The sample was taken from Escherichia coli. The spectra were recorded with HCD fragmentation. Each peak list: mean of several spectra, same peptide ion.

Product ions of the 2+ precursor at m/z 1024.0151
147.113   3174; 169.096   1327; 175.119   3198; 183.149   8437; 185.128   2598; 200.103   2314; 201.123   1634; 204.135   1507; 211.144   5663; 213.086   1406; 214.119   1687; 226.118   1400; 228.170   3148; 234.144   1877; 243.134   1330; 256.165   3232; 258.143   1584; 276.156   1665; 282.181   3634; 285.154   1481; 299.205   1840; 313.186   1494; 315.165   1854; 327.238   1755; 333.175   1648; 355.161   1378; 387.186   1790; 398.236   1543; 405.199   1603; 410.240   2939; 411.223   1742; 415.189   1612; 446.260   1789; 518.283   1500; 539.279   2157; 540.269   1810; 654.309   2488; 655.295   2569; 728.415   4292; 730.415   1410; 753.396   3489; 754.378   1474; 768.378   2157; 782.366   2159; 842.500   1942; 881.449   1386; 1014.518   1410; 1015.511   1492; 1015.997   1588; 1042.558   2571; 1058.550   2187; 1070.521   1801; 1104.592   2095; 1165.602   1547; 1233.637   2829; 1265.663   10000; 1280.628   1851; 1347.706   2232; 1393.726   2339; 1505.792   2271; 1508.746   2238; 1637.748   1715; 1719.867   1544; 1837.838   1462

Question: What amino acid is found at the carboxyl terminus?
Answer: K = lysine.

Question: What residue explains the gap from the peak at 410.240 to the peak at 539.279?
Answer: Spacing 129.039 -> glutamate (E), residue mass 129.043.

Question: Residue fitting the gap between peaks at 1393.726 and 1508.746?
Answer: Observed 115.020, residue mass 115.027, matched to aspartate (D).

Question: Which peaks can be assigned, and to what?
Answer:
y1	147.113
AP internal	169.096
a2	183.149
IA internal	185.128
AQ internal	200.103
b2	211.144
GAP internal	226.118
b3	282.181
IAQ internal	313.186
b4	410.240
y3	411.223
b5	539.279
y4	540.269
b6	654.309
y5	655.295
a8	754.378
y6	768.378
b8	782.366
parent-17^2	1015.511
parent-17^2 iso1	1015.997
y11	1265.663
y13	1393.726
y14	1508.746

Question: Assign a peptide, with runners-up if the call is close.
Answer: PIAQEDGAPVSTILDETYK
Estimated confidence: almost certain

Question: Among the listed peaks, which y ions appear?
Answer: y1, y3, y4, y5, y6, y11, y13 and y14.

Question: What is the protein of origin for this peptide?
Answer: D-amino acid dehydrogenase (dadA, P0A6J5), residues 280 to 298.

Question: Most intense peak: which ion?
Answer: m/z 1265.663, ion y11, the last 11 residues (PVSTILDETYK), charge 1+.